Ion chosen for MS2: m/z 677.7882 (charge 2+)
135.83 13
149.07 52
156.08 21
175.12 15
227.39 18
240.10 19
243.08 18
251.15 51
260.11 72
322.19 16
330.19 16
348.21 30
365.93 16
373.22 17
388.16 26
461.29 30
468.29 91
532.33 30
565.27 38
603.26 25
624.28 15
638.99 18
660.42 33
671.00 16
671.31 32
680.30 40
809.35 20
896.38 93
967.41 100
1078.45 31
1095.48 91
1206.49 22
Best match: MQQASEDEFNR, 0.99
PTMs: none; Precursor error: -0.1 ppm; Share of listed intensity explained: 53%; Bond coverage: 7 of 10; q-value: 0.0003; Protein match: 2-octaprenylphenol hydroxylase (ubiI, P25535); Species: Escherichia coli; Stretches of unproven order: M1-Q2, E8-N10
Fragment annotation:
y(1)	175.12
b(2)-17	243.08
b(2)	260.11
b(3)	388.16
y(4)	565.27
y(10)-18(2+)	603.26
y(5)	680.30
y(6)	809.35
y(7)	896.38
y(8)	967.41
y(9)-17	1078.45
y(9)	1095.48
y(10)-17	1206.49

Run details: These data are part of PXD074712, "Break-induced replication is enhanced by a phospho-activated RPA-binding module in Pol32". Species in the dataset: Escherichia coli and Saccharomyces cerevisiae. Experimental condition: material: recombinant Trx-Pol32 RBM (aa 248-264) fusion protein expressed in E. coli; treatment: in vitro kinase reaction with TAP-tagged Cdc7. Digestion of the proteins employed trypsin. These are HCD spectra acquired on Orbitrap Exploris 480.